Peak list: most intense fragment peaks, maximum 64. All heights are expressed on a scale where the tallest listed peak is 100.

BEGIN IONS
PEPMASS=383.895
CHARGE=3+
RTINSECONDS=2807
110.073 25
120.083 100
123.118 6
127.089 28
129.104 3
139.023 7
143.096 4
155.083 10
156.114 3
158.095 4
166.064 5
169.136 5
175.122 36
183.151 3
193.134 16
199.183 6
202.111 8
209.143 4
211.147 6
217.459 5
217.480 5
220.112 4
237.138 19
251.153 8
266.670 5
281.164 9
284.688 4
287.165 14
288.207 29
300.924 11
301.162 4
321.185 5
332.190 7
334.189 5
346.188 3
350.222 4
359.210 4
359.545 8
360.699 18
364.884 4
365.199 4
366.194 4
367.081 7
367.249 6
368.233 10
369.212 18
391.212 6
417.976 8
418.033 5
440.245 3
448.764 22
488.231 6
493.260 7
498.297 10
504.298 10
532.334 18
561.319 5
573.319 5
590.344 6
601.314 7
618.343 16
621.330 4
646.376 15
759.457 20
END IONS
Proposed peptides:
- GPVHLNFPLR: very high, 99%
Molecular formula: C54H84N16O12
Calculated monoisotopic mass: 1148.6455 Da
Intensity explained: 69%
Cleavages seen: 9 of 9
Stretches of unproven order: none
Interpreted peaks:
H immonium 110.073
F immonium 120.083
a2 127.089
b2 155.083
y1-17 158.095
y1 175.122
internal PL-28 183.151
y3^2 193.134
internal VH-28 209.143
internal PL 211.147
internal VH 237.138
internal HL 251.153
y4^2 266.670
y2 288.207
b6-17^2 301.162
internal PVH 334.189
internal VHL 350.222
y9^3 364.884
internal HLN 365.199
y3-18 367.249
y3-17 368.233
b4 391.212
y7-17^2 440.245
y7^2 448.764
y8^2 498.297
b5 504.298
y4 532.334
internal PVHLN 561.319
a6 590.344
b6-17 601.314
b6 618.343
y5 646.376
y6 759.457

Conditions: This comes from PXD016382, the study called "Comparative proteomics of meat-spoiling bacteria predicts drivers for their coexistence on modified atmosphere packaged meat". The sample: material: bacterial cells; medium: meat simulation medium; time: exponential growth phase. enzyme=trypsin. Run on Q Exactive HF-X, fragmented with HCD.